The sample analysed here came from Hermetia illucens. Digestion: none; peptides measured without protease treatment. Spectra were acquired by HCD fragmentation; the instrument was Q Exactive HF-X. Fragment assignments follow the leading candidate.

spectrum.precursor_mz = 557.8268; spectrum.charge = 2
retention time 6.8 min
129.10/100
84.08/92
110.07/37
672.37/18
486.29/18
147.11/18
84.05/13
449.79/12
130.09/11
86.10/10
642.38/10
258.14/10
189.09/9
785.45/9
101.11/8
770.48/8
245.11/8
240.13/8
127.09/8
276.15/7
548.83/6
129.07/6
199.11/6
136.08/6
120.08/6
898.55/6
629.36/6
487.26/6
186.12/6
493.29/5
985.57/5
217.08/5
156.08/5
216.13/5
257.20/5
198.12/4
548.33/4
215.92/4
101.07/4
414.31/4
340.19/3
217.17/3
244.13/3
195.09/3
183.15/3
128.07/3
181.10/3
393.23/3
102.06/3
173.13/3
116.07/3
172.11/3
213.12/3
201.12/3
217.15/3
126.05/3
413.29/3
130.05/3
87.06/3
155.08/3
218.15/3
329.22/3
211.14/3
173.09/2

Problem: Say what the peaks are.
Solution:
  147.11 y1
  276.15 y2
  486.29 y4
  642.38 y6
  770.48 y7
  449.79 y8++
  217.08 b2
  629.36 b6
  129.10 y1-H2O
  130.09 y1-NH3
  258.14 y2-H2O
  189.09 a2
  548.83 p-H2O++
  340.19 PLE internal
  413.29 KKGV internal
  84.05 imm E-H2O
  84.08 imm K-NH3
  86.10 imm L/I
  101.11 imm K
  102.06 imm E

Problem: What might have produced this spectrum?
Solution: SEKKGVPLEK
Assignment confidence: confident

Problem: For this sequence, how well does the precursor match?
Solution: The calculated m/z equals 557.8270; accordingly, the error equals -0.3 ppm.

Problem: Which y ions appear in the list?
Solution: y1, y2, y4, y6, y7 and y8.

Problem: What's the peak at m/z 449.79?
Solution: The m/z 449.79 peak is y8++, meaning the last 8 residues (KKGVPLEK), charge 2+.